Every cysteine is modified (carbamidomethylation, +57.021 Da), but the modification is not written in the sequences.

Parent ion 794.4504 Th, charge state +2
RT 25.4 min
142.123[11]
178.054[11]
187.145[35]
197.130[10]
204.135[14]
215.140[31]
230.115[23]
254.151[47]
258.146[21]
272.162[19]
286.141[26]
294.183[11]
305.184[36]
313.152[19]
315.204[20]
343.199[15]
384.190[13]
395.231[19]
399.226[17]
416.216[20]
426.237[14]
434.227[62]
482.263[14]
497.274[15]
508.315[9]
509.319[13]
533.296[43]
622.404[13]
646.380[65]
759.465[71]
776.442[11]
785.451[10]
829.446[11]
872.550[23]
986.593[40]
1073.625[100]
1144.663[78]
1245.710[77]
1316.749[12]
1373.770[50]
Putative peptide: LTGATASNIILVETGK
Posterior probability: 99%
Modified residues: none | Molecular formula: C69H122N18O24 | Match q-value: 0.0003 | Organism: Kuenenia stuttgartiensis | Specificity: one end was not made by the enzyme | Order not fixed by the main ion series: L1-T2, G15-K16
Fragment annotation:
142.123[11] [?]
178.054[11] [?]
187.145[35] [a2]
197.130[10] [b2-H2O]
204.135[14] [y2]
215.140[31] [b2]
230.115[23] [internal-TGA]
254.151[47] [b3-H2O]
258.146[21] [?]
272.162[19] [b3]
286.141[26] [?]
294.183[11] [?]
305.184[36] [y3]
313.152[19] [?]
315.204[20] [a4]
343.199[15] [b4]
384.190[13] [?]
395.231[19] [?]
399.226[17] [?]
416.216[20] [y4-H2O]
426.237[14] [b5-H2O]
434.227[62] [y4]
482.263[14] [?]
497.274[15] [b6-H2O]
508.315[9] [?]
509.319[13] [?]
533.296[43] [y5]
622.404[13] [?]
646.380[65] [y6]
759.465[71] [y7]
776.442[11] [?]
785.451[10] [p-H2O++]
829.446[11] [b9]
872.550[23] [y8]
986.593[40] [y9]
1073.625[100] [y10]
1144.663[78] [y11]
1245.710[77] [y12]
1316.749[12] [y13]
1373.770[50] [y14]

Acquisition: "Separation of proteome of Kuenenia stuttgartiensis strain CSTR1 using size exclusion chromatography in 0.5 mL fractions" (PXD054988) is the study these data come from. Biological source: Candidatus Kuenenia stuttgartensis. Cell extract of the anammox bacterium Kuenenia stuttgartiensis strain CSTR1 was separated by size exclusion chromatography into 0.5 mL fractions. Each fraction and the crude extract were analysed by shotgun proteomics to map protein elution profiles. The sample: run type: fraction series; strain: CSTR1; material: cell extract; extract: size exclusion fraction F4 (0.5 mL); fraction: F4. Digestion: trypsin. The instrument in this experiment was Orbitrap Fusion; ions were fragmented by HCD.